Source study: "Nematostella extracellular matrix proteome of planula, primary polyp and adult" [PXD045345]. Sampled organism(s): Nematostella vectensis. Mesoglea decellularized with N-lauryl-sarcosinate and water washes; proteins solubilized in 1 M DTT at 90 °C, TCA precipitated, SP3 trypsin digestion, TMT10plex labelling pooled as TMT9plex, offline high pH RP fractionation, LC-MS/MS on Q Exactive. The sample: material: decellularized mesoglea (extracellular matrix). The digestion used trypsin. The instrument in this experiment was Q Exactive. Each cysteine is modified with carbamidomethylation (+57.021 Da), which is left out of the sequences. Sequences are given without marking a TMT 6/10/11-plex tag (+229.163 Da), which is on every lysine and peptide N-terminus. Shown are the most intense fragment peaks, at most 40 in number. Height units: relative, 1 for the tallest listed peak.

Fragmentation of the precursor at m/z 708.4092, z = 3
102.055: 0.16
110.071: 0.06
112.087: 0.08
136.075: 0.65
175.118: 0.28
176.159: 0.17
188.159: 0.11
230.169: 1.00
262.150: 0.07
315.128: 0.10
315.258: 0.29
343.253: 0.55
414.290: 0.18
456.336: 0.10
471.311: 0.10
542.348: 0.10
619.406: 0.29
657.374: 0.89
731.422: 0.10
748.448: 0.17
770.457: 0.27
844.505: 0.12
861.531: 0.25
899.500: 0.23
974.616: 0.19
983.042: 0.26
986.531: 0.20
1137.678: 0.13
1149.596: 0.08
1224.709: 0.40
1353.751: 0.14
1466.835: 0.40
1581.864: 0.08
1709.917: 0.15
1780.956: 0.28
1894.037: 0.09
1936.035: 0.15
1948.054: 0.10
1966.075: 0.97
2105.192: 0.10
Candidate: LAGADIESYLLEKSR
ID confidence: 99%
Formula: C89[13C]8H161N21[15N]2O29
Intensity explained: 79%
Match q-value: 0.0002
Stretches of unproven order: none
Explained peaks: 175.118 y1+; 262.150 y2+; 619.406 y3+; 748.448 y4+; 861.531 y5+; 974.616 y6+; 1137.678 y7+; 1224.709 y8+; 1353.751 y9+; 1466.835 y10+; 1581.864 y11+; 1709.917 y13+; 1780.956 y14+; 343.253 b1+; 414.290 b2+; 471.311 b3+; 542.348 b4+; 657.374 b5+; 770.457 b6+; 899.500 b7+; 986.531 b8+; 1149.596 b9+; 731.422 y4-NH3+; 844.505 y5-NH3+; 315.258 a1+; 315.128 internal AGAD; 102.055 immonium E; 112.087 immonium R-NH3; 136.075 immonium Y; 230.169 whole tag